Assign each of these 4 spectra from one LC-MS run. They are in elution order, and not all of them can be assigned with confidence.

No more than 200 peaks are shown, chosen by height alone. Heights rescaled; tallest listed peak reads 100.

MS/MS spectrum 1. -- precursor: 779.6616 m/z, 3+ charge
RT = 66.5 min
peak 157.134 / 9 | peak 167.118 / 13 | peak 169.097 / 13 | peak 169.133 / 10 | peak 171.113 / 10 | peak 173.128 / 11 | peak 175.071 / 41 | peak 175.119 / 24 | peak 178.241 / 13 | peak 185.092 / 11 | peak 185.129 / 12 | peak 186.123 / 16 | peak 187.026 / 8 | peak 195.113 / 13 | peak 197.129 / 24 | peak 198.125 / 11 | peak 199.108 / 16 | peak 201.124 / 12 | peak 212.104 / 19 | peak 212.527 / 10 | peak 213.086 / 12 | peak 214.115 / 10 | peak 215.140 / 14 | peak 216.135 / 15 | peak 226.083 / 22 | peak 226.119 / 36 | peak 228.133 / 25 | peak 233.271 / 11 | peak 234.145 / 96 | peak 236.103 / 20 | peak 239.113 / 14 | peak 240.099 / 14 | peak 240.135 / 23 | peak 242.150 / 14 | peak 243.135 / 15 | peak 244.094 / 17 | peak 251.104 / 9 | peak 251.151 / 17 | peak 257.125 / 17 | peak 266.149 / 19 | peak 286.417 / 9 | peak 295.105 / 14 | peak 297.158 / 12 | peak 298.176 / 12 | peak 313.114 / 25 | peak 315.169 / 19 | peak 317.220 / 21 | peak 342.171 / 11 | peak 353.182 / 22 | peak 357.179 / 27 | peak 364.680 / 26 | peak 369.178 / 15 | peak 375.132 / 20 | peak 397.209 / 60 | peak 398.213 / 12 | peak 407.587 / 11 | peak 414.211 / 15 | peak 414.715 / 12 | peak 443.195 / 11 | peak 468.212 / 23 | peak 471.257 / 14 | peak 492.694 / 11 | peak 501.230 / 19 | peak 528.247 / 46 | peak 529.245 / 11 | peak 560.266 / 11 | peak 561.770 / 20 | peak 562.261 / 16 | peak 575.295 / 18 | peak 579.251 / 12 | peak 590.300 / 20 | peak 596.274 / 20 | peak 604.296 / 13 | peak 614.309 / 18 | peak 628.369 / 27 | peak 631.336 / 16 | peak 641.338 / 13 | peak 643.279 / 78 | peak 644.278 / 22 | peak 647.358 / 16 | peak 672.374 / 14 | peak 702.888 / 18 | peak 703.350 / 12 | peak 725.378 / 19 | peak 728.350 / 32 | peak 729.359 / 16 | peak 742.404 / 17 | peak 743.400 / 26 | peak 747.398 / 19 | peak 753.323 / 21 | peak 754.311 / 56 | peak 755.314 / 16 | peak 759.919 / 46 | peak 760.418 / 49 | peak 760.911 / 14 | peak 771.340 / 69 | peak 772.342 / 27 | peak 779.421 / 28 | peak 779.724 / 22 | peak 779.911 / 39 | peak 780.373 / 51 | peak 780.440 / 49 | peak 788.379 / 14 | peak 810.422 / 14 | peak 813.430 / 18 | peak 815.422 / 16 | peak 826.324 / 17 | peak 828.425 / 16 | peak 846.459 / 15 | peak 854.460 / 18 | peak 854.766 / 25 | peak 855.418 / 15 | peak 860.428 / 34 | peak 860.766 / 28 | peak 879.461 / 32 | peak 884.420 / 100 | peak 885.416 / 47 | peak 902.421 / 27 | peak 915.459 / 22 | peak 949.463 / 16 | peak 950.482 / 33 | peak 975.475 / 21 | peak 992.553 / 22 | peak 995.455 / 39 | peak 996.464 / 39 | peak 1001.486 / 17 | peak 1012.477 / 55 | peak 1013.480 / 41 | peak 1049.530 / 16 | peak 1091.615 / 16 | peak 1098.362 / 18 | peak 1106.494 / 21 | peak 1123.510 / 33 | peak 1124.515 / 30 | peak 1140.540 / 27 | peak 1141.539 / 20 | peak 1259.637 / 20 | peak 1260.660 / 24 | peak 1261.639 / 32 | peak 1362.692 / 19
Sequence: SSS(+79.97)S(+79.97)PQHLNVQQLQDMYSK (prob. 90%); else SS(+79.97)SS(+79.97)PQHLNVQQLQDMYSK (prob. 5%)
The site of the modification is ambiguous.
Elemental formula: C91H147N27O39P2S
Precursor error: +3.6 ppm
What each peak is, taking the likeliest candidate:
- 175.071: b2
- 199.108: y3^2+
- 216.135: y2-H2O
- 234.145: y2
- 244.094: b3-H3PO4
- 357.179: internal LQD
- 375.132: internal QDM
- 397.209: y3
- 398.213: y3 isotope
- 528.247: y4
- 561.770: y9-H2O^2+
- 562.261: y9-NH3^2+
- 643.279: y5
- 644.278: y5 isotope
- 753.323: y6-H2O
- 754.311: y6-NH3
- 755.314: y6-NH3 isotope
- 771.340: y6
- 772.342: y6 isotope
- 884.420: y7
- 885.416: y7 isotope
- 949.463: y16-H3PO4^2+
- 995.455: y8-NH3
- 996.464: y8-NH3 isotope
- 1012.477: y8
- 1013.480: y8 isotope
- 1098.362: b9
- 1123.510: y9-NH3
- 1124.515: y9-NH3 isotope
- 1140.540: y9
- 1141.539: y9 isotope

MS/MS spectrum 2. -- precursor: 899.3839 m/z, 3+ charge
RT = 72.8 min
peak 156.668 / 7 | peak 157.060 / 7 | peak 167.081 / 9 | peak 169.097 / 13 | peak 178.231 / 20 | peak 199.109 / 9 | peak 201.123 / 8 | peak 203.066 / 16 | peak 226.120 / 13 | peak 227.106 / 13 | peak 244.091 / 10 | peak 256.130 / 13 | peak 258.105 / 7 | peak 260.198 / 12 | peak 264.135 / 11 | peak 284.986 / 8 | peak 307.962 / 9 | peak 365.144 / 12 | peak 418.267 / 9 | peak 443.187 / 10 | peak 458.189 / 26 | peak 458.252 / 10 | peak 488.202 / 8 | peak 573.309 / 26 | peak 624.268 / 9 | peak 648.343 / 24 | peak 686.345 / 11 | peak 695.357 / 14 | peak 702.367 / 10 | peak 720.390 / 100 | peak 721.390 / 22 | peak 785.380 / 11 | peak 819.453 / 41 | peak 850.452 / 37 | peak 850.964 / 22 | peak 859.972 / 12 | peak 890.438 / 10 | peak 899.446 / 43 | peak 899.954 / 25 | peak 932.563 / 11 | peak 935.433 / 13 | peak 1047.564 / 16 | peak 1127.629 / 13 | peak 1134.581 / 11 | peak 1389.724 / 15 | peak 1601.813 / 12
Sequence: SDDGLS(+79.97)TASS(+79.97)PEPGTSDLVGSASSALK (prob. 50%); else SDDGLST(+79.97)ASS(+79.97)PEPGTSDLVGSASSALK (prob. 20%); else SDDGLSTAS(+79.97)S(+79.97)PEPGTSDLVGSASSALK (prob. 10%); else SDDGLS(+79.97)TAS(+79.97)SPEPGTSDLVGSASSALK (prob. 5%)
The site of the modification is ambiguous.
What each peak is, taking the likeliest candidate:
- 201.123: y4-NH3^2+
- 203.066: b2
- 256.130: internal PGT
- 260.198: y2
- 418.267: y4
- 458.189: internal PGTSD
- 458.252: y10-NH3^2+
- 488.202: b5
- 695.357: y15^2+
- 702.367: y8-H2O
- 720.390: y8
- 721.390: y8 isotope
- 819.453: y9
- 935.433: y19^2+
- 1047.564: y11
- 1134.581: y12
- 1389.724: y15

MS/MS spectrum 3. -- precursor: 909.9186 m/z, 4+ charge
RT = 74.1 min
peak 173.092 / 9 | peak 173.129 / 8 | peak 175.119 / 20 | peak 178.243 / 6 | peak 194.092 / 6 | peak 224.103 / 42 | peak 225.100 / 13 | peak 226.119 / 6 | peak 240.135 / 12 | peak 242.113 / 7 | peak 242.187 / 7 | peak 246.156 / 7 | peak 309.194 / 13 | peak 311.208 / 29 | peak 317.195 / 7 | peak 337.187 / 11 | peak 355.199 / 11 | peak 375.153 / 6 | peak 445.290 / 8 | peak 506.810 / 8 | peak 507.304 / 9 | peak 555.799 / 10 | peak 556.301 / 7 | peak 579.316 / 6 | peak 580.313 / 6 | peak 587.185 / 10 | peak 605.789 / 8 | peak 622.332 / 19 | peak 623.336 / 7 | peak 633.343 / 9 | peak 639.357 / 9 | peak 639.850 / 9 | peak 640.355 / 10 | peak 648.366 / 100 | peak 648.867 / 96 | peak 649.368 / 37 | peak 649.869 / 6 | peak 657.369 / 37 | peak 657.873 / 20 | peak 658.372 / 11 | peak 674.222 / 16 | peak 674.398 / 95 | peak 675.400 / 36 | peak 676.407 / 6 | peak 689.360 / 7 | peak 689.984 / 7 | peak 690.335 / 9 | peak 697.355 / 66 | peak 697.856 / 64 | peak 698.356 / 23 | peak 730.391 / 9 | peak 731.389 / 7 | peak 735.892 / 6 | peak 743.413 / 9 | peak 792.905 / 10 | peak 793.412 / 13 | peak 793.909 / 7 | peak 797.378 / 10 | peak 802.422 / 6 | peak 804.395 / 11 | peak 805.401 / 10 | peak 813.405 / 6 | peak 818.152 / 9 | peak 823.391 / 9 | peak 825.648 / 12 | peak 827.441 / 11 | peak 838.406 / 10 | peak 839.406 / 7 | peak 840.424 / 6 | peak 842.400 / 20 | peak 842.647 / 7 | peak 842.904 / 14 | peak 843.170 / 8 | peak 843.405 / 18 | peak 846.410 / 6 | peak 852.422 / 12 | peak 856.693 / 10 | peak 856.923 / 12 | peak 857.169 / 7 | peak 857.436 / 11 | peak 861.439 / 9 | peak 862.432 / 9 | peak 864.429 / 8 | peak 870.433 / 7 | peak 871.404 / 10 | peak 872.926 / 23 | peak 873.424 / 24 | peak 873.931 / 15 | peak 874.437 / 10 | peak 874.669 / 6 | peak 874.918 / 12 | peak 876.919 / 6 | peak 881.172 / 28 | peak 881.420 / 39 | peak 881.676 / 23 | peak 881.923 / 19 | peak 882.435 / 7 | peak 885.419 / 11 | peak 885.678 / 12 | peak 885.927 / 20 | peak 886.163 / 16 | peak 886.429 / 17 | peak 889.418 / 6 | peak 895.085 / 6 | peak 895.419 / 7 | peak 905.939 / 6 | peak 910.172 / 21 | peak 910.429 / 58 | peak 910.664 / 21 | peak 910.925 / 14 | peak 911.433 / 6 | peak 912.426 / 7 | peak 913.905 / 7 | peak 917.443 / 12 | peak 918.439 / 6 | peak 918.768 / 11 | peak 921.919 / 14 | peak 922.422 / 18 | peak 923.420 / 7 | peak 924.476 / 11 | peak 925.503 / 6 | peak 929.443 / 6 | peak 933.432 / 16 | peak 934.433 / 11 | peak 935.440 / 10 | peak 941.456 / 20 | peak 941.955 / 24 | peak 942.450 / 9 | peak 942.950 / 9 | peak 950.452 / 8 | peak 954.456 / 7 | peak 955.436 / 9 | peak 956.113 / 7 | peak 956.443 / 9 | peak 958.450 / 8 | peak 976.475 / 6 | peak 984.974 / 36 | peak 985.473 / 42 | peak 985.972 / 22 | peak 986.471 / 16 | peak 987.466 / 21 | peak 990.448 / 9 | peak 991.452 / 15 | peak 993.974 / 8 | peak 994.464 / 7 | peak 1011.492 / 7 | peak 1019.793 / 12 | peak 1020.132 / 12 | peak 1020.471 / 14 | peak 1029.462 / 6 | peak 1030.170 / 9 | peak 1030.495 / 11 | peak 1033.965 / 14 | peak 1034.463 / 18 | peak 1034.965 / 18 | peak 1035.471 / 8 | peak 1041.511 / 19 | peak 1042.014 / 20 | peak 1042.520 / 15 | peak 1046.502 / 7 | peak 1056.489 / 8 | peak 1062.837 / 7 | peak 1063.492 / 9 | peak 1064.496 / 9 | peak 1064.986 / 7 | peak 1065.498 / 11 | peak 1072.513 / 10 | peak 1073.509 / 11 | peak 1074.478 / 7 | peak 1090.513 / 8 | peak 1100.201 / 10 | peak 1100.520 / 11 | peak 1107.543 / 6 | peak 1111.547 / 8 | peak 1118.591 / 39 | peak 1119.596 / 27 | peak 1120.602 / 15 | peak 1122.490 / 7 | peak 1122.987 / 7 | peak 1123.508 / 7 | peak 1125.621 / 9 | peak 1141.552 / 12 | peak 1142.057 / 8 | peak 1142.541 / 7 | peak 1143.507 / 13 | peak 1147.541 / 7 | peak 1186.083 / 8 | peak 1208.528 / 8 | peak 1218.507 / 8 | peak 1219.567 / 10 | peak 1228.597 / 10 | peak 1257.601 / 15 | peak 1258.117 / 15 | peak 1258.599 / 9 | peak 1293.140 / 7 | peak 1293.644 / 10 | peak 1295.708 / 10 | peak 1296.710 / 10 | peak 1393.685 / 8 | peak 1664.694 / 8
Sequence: ATS(+79.97)LKSSEAAGSSSLISHC(+57.02)SSDPADRLS(+79.97)PFLAAR (prob. 45%); else ATSLKSS(+79.97)EAAGSSSLISHC(+57.02)SSDPADRLS(+79.97)PFLAAR (prob. 25%); else ATSLKS(+79.97)SEAAGSSSLISHC(+57.02)SSDPADRLS(+79.97)PFLAAR (prob. 20%)
The site of the modification is ambiguous.
What each peak is, taking the likeliest candidate:
- 173.092: b2
- 175.119: y1
- 225.100: internal SH
- 242.113: b3-H3PO4
- 242.187: internal LK
- 246.156: y2
- 317.195: y3
- 355.199: b4-H3PO4
- 375.153: internal SSEA
- 506.810: y9-H3PO4^2+
- 555.799: y9^2+
- 556.301: y9^2+ isotope
- 648.366: y12-H3PO4^2+
- 648.867: y12-H3PO4^2+ isotope
- 649.368: y12-H3PO4^2+ 2nd isotope
- 649.869: y12-H3PO4^2+ 3rd isotope
- 657.369: b7-H3PO4
- 658.372: b7-H3PO4 isotope
- 674.398: y6
- 675.400: y6 isotope
- 676.407: y6 2nd isotope
- 697.355: y12^2+
- 697.856: y12^2+ isotope
- 698.356: y12^2+ 2nd isotope
- 743.413: y7-H3PO4
- 792.905: y15-H3PO4^2+
- 793.412: y15-H3PO4^2+ isotope
- 793.909: y15-H3PO4^2+ 2nd isotope
- 823.391: y7-H2O
- 857.436: b9-H3PO4
- 872.926: y16-H3PO4^2+
- 873.424: y16-H3PO4^2+ isotope
- 873.931: y16-H3PO4^2+ 2nd isotope
- 874.437: y16-H3PO4^2+ 3rd isotope
- 885.419: precursor-H3PO4^4+
- 885.678: precursor-H3PO4^4+ isotope
- 885.927: precursor-H3PO4^4+ 2nd isotope
- 889.418: b18-NH3^2+
- 921.919: y16^2+
- 922.422: y16^2+ isotope
- 941.456: y17-H3PO4^2+
- 941.955: y17-H3PO4^2+ isotope
- 942.450: y17-H3PO4^2+ 2nd isotope
- 942.950: y17-H3PO4^2+ 3rd isotope
- 984.974: y18-H3PO4^2+
- 985.473: y18-H3PO4^2+ isotope
- 985.972: y18-H3PO4^2+ 2nd isotope
- 986.471: y18-H3PO4^2+ 3rd isotope
- 990.448: y17^2+
- 1033.965: y18^2+
- 1034.463: y18^2+ isotope
- 1034.965: y18^2+ 2nd isotope
- 1035.471: y18^2+ 3rd isotope
- 1041.511: y19-H3PO4^2+
- 1042.014: y19-H3PO4^2+ isotope
- 1042.520: y19-H3PO4^2+ 2nd isotope
- 1072.513: b12-H3PO4
- 1073.509: b22-H3PO4^2+
- 1090.513: y19^2+
- 1122.490: b22^2+
- 1122.987: b22^2+ isotope
- 1141.552: y21-H3PO4^2+
- 1142.057: y21-H3PO4^2+ isotope
- 1228.597: y23-H3PO4^2+
- 1295.708: y12-H3PO4
- 1296.710: y12-H3PO4 isotope
- 1393.685: y12

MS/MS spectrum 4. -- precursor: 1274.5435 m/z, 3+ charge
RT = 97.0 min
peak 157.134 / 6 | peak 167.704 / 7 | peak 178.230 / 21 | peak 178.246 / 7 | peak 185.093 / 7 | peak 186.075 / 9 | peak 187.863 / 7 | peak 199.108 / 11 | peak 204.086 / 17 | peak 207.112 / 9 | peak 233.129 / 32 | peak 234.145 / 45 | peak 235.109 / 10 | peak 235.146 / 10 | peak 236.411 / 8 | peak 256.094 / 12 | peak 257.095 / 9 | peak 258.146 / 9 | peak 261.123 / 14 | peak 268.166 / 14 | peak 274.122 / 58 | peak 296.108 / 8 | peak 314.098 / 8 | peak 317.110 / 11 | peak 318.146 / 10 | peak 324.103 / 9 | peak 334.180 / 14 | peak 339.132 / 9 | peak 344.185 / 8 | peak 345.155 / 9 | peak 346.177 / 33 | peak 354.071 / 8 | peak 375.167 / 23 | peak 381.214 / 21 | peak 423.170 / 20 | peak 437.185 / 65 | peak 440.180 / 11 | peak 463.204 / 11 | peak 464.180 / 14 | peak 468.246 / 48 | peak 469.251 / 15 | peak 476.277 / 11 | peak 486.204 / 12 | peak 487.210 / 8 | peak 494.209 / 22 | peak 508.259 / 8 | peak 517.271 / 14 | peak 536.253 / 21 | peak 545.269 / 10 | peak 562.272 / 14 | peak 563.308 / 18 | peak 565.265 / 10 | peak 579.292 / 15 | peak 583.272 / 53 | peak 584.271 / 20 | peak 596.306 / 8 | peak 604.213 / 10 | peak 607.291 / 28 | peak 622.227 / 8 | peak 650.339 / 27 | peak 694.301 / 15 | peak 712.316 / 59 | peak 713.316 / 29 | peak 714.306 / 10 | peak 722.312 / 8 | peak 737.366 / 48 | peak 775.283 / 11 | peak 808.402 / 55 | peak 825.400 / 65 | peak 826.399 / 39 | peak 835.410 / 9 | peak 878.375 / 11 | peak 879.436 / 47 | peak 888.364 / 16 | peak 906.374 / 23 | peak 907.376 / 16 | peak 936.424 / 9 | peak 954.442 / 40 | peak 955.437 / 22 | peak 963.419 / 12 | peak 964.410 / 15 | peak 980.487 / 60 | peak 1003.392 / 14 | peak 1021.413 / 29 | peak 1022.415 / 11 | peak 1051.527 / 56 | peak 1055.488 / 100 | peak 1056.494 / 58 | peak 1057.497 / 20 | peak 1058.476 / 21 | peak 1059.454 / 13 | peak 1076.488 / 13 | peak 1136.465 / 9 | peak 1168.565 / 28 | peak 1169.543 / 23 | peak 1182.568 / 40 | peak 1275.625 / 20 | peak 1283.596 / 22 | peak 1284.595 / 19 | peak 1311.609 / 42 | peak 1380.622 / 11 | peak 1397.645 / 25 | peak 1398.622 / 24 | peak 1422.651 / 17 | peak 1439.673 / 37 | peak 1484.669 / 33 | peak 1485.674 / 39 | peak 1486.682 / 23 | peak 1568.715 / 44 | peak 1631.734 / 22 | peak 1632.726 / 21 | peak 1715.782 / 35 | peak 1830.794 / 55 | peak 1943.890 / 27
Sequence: GLPYGGSC(+57.02)GGGIDGGGSSVTTS(+79.97)GEFSNDITELEDSFSK (prob. 25%); else GLPYGGSC(+57.02)GGGIDGGGSS(+79.97)VTTSGEFSNDITELEDSFSK (prob. 20%); else GLPYGGSC(+57.02)GGGIDGGGSSVTT(+79.97)SGEFSNDITELEDSFSK (prob. 15%); else GLPYGGSC(+57.02)GGGIDGGGS(+79.97)SVTTSGEFSNDITELEDSFSK (prob. 15%)
The site of the modification is ambiguous.
What each peak is, taking the likeliest candidate:
- 234.145: y2
- 235.146: y2 isotope
- 268.166: b3
- 317.110: internal SND
- 318.146: internal PYG
- 354.071: internal S(+79.97)GE
- 375.167: internal PYGG
- 381.214: y3
- 464.180: internal FSND
- 468.246: y4
- 469.251: y4 isotope
- 545.269: b6
- 565.265: y5-H2O
- 583.272: y5
- 584.271: y5 isotope
- 622.227: internal PYGGSC(+57.02)
- 694.301: y6-H2O
- 712.316: y6
- 713.316: y6 isotope
- 825.400: y7
- 826.399: y7 isotope
- 888.364: b10-H2O
- 906.374: b10
- 907.376: b10 isotope
- 936.424: y8-H2O
- 954.442: y8
- 1055.488: y9
- 1056.494: y9 isotope
- 1057.497: y9 2nd isotope
- 1058.476: b12-H2O
- 1076.488: b12
- 1168.565: y10
- 1283.596: y11
- 1284.595: y11 isotope
- 1380.622: y12-NH3
- 1397.645: y12
- 1484.669: y13
- 1485.674: y13 isotope
- 1486.682: y13 2nd isotope
- 1631.734: y14
- 1632.726: y14 isotope

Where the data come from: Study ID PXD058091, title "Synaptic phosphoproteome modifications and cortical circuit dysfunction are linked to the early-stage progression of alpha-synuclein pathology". In terms of species, the sample is from Mus musculus. The sample: strain: C57; material: sensorimotor cortex homogenate; treatment: monomeric alpha-synuclein (control); time: 3 months post-injection; extract: phosphopeptide enrichment (PolyMAC). Protein cleavage by trypsin. Run on Orbitrap Fusion Lumos, fragmented with HCD.